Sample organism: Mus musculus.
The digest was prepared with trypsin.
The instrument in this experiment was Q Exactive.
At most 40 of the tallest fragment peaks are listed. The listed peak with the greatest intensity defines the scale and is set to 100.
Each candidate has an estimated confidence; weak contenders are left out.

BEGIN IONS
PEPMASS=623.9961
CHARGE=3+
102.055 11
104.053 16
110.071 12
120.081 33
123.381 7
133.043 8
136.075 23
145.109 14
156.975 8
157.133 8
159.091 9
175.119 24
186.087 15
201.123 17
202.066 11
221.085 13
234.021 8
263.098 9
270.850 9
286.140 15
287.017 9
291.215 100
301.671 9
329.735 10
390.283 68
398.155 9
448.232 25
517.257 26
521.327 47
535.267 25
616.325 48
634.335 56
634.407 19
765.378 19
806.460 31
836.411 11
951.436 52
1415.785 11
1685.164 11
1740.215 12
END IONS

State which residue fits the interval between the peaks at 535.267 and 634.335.
Gap: 99.068 | Match: valine (V) | Residue mass: 99.068

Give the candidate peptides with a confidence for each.
(itraq4)-TAMSVMADLGDLMVK(itraq4)
Estimated confidence: 0.99

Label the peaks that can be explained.
imm M: 104.053
tag ion: 145.109
internal DLG: 286.140
y1: 291.215
y2: 390.283
b3: 448.232
b4-H2O: 517.257
y3: 521.327
b4: 535.267
b5-H2O: 616.325
b5: 634.335
y4: 634.407
b6: 765.378
y6: 806.460
b7: 836.411
b8: 951.436

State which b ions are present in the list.
b3, b4, b5, b6, b7 and b8.